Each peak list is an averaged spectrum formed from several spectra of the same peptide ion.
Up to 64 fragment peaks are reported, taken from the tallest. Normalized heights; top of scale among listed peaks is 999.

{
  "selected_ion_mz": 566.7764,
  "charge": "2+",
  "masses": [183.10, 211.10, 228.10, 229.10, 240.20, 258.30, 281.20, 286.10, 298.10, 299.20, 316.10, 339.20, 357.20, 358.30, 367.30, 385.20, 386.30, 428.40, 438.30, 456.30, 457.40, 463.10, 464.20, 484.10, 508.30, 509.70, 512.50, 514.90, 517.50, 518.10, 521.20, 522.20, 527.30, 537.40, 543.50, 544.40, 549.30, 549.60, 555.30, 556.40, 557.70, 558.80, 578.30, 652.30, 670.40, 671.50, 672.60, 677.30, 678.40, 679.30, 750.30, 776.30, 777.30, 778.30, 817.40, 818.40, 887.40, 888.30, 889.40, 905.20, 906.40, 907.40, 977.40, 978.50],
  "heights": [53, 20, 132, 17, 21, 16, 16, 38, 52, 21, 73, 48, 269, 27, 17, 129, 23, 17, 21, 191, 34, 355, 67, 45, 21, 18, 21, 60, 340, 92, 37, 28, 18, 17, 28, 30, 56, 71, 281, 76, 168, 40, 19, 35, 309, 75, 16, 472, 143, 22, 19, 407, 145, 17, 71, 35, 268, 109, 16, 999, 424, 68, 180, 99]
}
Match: VKEVVDFC(+57.02)H (almost certain, 99%)
Elemental formula: C50H77N13O15S
Monoisotopic mass: 1131.5383 Da
Share of listed intensity explained: 78%
From protein: D-tagatose-1,6-bisphosphate aldolase subunit GatY (gatY, P0C8J6)
Protein positions: 117-125
Order taken from the database: none
Annotated peaks:
b2-NH3 211.10
b2 228.10
y2-H2O 298.10
y2 316.10
b3-H2O 339.20
b3 357.20
b3 M+1 358.30
b4-H2O 438.30
b4 456.30
b4 M+1 457.40
y3 463.10
y3 M+1 464.20
y8²⁺ 517.50
b5 555.30
b5 M+1 556.40
precursor-H2O²⁺ 557.70
b6-H2O 652.30
b6 670.40
b6 M+1 671.50
y5 677.30
y5 M+1 678.40
y6 776.30
y6 M+1 777.30
b7 817.40
b7 M+1 818.40
y7-H2O 887.40
y7-H2O M+1 888.30
y7 905.20
b8 977.40
b8 M+1 978.50

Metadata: Sample organism: Escherichia coli. The fragmentation method was CID. Expect fragment mass errors of up to 0.5 m/z.